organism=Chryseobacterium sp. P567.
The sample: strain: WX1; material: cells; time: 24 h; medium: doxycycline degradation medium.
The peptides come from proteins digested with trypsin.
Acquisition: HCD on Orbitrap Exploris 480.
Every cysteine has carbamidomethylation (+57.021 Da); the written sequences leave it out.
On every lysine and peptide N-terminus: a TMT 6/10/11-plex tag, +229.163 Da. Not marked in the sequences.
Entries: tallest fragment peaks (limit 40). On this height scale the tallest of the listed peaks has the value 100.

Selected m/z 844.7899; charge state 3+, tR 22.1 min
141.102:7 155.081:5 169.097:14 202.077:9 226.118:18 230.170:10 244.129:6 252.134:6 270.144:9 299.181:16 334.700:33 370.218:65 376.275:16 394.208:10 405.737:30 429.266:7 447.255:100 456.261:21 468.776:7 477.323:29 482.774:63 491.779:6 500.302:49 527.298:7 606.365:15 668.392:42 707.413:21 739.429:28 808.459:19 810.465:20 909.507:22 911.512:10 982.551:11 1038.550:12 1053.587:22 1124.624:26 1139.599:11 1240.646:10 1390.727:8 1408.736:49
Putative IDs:
#1 GAAAPAAATAAAPATTETTTETK | 0.99
Modifications: only the fixed ones | Precursor mass error: -0.2 ppm | Observed mass: 2531.348 Da | Residues whose order the peaks leave open: G1-A3, P5-A6, P13-A14
Interpreted peaks: 141.102 -> int. AP-28, 169.097 -> int. AP, 226.118 -> int. AAT-18, 230.170 -> cleaved tag, 244.129 -> int. AAT, 252.134 -> int. PAT-18, 270.144 -> int. PAT, 376.275 -> y1, 429.266 -> b3, 477.323 -> y2, 500.302 -> b4, 606.365 -> y3, 668.392 -> b6, 707.413 -> y4, 739.429 -> b7, 808.459 -> y5, 810.465 -> b8, 909.507 -> y6, 911.512 -> b9, 982.551 -> b10, 1038.550 -> y7, 1053.587 -> b11, 1124.624 -> b12, 1139.599 -> y8, 1240.646 -> y9, 1390.727 -> y11-18, 1408.736 -> y11